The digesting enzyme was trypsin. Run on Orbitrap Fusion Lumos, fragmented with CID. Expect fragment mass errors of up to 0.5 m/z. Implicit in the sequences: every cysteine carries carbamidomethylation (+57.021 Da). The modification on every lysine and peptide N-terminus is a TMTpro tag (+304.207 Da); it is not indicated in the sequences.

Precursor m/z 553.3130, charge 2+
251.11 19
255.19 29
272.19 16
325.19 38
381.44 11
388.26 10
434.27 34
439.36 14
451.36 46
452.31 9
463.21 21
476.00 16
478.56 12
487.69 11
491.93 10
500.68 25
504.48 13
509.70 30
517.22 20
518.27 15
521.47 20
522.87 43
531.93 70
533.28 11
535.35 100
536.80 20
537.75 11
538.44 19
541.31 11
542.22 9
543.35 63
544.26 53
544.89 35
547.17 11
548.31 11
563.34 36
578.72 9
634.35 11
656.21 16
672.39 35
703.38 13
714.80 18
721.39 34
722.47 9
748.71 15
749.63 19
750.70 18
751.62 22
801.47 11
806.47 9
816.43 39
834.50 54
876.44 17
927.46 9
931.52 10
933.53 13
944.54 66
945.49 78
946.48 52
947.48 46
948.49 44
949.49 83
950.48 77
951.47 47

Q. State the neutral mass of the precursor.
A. 1104.611 Da, calculated as (m/z − 1.00728) × 2.

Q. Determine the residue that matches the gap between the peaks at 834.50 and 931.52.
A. The gap equals 97.02 and corresponds to proline (P), which has a residue mass of 97.05.

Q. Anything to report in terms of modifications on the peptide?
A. None.

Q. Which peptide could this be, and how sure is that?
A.
1) EEASIPR: very strong

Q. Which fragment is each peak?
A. 255.19 y2-17, 272.19 y2, 434.27 b1, 535.35 a2, 543.35 y5, 563.34 b2, 634.35 b3, 672.39 y6, 703.38 b4-18, 721.39 b4, 722.47 b4 13C, 806.47 a5, 816.43 b5-18, 834.50 b5, 931.52 b6

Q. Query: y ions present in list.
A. y2, y5 and y6.

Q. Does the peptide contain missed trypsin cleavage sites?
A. No missed sites.